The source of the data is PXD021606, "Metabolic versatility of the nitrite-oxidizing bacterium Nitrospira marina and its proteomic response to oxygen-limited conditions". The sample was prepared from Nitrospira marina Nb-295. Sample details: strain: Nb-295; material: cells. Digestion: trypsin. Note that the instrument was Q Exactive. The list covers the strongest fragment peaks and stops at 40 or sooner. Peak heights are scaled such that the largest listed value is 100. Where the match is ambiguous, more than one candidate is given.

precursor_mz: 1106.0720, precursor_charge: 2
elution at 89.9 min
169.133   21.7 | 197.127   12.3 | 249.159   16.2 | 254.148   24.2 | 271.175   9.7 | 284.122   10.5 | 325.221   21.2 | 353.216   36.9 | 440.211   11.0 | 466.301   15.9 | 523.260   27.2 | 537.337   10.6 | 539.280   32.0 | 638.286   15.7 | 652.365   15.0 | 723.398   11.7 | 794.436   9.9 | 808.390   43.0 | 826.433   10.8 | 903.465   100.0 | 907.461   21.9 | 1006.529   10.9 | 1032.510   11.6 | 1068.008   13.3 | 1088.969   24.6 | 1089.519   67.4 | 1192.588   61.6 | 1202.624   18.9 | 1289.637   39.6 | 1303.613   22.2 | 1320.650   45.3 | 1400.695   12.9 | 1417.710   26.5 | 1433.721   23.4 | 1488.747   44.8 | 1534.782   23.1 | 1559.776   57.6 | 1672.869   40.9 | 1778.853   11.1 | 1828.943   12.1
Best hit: GEPVGVIAAQSIGEPGTQLTMR [secure]
PTMs: none | Explained intensity: 62% | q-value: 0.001
Fragment ions:
169.133   21.7 (int(PV-CO)) | 197.127   12.3 (int(PV)) | 249.159   16.2 (?) | 254.148   24.2 (int(PVG)) | 271.175   9.7 (?) | 284.122   10.5 (b3) | 325.221   21.2 (?) | 353.216   36.9 (int(PVGV)) | 440.211   11.0 (b5) | 466.301   15.9 (int(PVGVI)) | 523.260   27.2 (?) | 537.337   10.6 (int(PVGVIA)) | 539.280   32.0 (b6) | 638.286   15.7 (?) | 652.365   15.0 (b7) | 723.398   11.7 (b8) | 794.436   9.9 (b9) | 808.390   43.0 (?) | 826.433   10.8 (?) | 903.465   100.0 (y8) | 907.461   21.9 (?) | 1006.529   10.9 (?) | 1032.510   11.6 (y9) | 1068.008   13.3 (?) | 1088.969   24.6 (?) | 1089.519   67.4 (y10) | 1192.588   61.6 (?) | 1202.624   18.9 (y11) | 1289.637   39.6 (y12) | 1303.613   22.2 (?) | 1320.650   45.3 (?) | 1400.695   12.9 (y13-NH3) | 1417.710   26.5 (y13) | 1433.721   23.4 (?) | 1488.747   44.8 (y14) | 1534.782   23.1 (?) | 1559.776   57.6 (y15) | 1672.869   40.9 (y16) | 1778.853   11.1 (?) | 1828.943   12.1 (y18)